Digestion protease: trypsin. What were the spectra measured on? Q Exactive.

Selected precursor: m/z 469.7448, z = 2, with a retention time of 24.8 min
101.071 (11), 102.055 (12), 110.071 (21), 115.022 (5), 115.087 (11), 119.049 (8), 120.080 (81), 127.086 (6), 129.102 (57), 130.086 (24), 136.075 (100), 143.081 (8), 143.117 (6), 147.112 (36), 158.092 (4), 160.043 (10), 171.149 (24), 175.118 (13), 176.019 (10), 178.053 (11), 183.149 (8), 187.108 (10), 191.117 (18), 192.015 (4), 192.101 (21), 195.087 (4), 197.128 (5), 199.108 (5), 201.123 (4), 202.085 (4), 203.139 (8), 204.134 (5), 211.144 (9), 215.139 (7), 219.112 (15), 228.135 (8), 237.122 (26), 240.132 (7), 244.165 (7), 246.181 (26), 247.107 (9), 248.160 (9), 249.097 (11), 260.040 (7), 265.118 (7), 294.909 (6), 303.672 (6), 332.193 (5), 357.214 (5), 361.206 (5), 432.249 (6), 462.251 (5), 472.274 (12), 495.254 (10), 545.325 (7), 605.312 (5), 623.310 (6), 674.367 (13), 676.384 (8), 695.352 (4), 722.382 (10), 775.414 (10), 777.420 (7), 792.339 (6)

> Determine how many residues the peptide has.
It contains 8 residues.

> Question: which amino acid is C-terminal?
Lysine, i.e. K.

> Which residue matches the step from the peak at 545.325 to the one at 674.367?
Measured gap 129.042 versus residue mass 129.043: a match to glutamate (E).

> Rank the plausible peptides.
YTELADVK
Probability: 0.99

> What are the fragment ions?
136.075 = immonium Y, 129.102 = y1-H2O, 147.112 = y1, 246.181 = y2, 237.122 = a2, 130.086 = y1-NH3, 674.367 = y6, 102.055 = immonium E, 775.414 = y7, 247.107 = b2-H2O, 545.325 = y5, 265.118 = b2, 432.249 = y4, 361.206 = y3

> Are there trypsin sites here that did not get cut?
There are none.